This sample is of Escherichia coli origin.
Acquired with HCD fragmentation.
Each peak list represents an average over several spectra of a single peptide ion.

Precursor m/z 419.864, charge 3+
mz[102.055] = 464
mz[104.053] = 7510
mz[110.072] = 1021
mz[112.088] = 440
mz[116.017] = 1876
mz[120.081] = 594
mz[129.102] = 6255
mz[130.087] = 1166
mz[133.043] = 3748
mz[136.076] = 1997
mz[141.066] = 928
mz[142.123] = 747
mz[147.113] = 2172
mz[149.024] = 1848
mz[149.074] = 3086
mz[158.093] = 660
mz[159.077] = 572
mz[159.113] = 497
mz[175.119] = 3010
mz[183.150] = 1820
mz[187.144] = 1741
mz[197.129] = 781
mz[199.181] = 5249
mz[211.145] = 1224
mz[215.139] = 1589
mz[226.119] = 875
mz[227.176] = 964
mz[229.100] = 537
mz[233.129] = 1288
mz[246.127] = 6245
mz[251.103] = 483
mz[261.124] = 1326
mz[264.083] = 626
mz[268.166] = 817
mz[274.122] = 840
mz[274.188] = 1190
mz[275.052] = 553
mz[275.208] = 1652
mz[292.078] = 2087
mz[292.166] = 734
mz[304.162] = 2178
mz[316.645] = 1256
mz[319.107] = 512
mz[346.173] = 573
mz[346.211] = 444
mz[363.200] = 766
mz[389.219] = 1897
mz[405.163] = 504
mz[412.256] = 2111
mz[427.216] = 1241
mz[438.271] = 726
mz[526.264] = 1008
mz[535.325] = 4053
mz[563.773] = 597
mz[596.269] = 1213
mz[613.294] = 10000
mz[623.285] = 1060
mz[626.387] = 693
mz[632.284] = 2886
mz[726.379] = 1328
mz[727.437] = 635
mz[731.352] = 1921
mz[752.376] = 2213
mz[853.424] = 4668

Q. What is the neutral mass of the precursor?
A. In daltons, 1256.570, from (m/z − 1.00728) × 3.

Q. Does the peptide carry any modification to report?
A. Yes. Present: carbamidomethylation on C2 and carbamidomethylation on C6.

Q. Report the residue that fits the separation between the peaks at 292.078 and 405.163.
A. The distance between the peaks is 113.085, which fits the residue mass of leucine or isoleucine (L/I), 113.084.

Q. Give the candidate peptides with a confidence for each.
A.
- MC(+57.02)ITGC(+57.02)PYKK (0.99)

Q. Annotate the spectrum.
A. 147.113 (y1+); 275.208 (y2+); 438.271 (y3+); 535.325 (y4+); 268.166 (y4++); 752.376 (y6+); 853.424 (y7+); 427.216 (y7++); 563.773 (y9++); 292.078 (b2+); 405.163 (b3+); 129.102 (y1-H2O+); 130.087 (y1-NH3+); 264.083 (a2+); 319.107 (int. TGC(+57.02)); 389.219 (int. PYK); 104.053 (imm. M); 133.043 (imm. C(cam)); 136.076 (imm. Y)

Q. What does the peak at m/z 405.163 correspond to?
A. The peak at m/z 405.163 comes from b3+, that is, the first 3 residues (MCI), charge 1+.

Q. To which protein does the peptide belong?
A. Respiratory nitrate reductase 1 beta chain (narH, P11349), residues 222 to 231.

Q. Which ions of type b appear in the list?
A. b2 and b3.

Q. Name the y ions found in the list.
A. y1, y2, y3, y4, y6, y7 and y9.